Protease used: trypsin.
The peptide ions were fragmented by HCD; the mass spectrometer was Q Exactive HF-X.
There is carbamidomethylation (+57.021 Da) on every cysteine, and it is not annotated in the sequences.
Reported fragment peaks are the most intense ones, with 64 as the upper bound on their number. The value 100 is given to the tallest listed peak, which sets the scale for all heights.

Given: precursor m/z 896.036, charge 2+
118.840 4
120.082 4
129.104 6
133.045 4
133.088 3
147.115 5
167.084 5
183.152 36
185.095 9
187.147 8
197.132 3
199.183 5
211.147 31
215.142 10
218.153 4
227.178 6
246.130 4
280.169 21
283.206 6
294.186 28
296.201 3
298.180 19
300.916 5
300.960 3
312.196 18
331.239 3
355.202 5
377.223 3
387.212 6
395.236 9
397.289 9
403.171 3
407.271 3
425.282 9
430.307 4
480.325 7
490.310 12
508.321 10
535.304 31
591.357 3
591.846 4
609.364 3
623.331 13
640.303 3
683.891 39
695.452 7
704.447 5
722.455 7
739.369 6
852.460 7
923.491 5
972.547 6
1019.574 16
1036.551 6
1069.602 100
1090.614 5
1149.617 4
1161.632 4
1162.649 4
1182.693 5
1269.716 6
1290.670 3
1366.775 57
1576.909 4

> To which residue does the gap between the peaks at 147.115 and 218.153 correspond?
gap=71.038; residue=alanine (A); residue mass=71.037

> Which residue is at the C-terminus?
Lysine, i.e. K.

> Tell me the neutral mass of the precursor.
1790.057 Da, the result of (m/z minus 1.00728) times 2.

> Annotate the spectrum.
147.115 = y1 +K, 218.153 = y2 +A, 331.239 = y3 +L, 430.307 = y4 +V, 972.547 = y8, 1069.602 = y9 +P, 535.304 = y9++, 1182.693 = y10 +L, 591.846 = y10++, 1269.716 = y11 +S, 1366.775 = y12 +P, 683.891 = y12++, 1576.909 = y14 +PL, 215.142 = b2 +IT, 312.196 = b3 +P, 425.282 = b4 +L, 609.364 = b6 +PS, 722.455 = b7 +L, 129.104 = y1-H2O, 197.132 = b2-H2O, 294.186 = b3-H2O, 407.271 = b4-H2O, 591.357 = b6-H2O, 704.447 = b7-H2O, 187.147 = a2, 397.289 = a4, 167.084 = internal-PS-H2O, 183.152 = internal-PL-CO, 185.095 = internal-PS, 211.147 = internal-PL, 280.169 = internal-LPS-H2O, 298.180 = internal-LPS, 395.236 = internal-PLPS, 508.321 = internal-PLPSL, 640.303 = internal-PPCWV, 739.369 = internal-PPCWVV, 133.045 = immonium C(cam)

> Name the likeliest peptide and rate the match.
ITPLPSLPPCWVVLAK
Confidence: 90%

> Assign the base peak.
The signal at m/z 1069.602 is annotated y9: the last 9 residues (PPCWVVLAK), charge 1+.

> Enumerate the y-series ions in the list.
y1, y2, y3, y4, y8, y9, y10, y11, y12 and y14.